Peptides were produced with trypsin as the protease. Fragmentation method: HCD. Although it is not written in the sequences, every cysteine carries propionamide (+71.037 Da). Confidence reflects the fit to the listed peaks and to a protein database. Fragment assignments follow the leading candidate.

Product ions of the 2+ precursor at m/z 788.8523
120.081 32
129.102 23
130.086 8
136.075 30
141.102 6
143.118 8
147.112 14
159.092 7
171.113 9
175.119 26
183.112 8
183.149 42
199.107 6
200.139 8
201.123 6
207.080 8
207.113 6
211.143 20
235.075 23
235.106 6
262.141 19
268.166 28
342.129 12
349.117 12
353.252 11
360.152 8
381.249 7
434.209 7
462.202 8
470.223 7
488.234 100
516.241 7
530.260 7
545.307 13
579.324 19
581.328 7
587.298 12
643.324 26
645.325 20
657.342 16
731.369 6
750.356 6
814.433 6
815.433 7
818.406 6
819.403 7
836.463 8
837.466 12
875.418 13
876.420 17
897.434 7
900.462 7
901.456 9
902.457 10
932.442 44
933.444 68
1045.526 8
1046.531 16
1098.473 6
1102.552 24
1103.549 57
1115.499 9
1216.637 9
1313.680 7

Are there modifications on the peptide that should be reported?
Yes. Mods: oxidation on M1 and dioxidation on W5.

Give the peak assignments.
Imm-F (120.081); y1-H2O (129.102); y1-NH3 (130.086); Imm-Y (136.075); y1 (147.112); Imm-W (159.092); a2 (207.080); b2 (235.075); y2 (262.141); PED internal (342.129); b3 (349.117); a4 (434.209); b4 (462.202); y4-H2O (470.223); y4 (488.234); y5 (587.298); y6 (750.356); y7 (897.434); y8-NH3 (1098.473); y8 (1115.499)

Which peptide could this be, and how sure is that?
M[Oxidation]SNIW[Dioxidation]FYVPEDK
Assignment confidence: probable, 90%

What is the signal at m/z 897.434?
At m/z 897.434: y7, corresponding to the last 7 residues (FYVPEDK), charge 1+.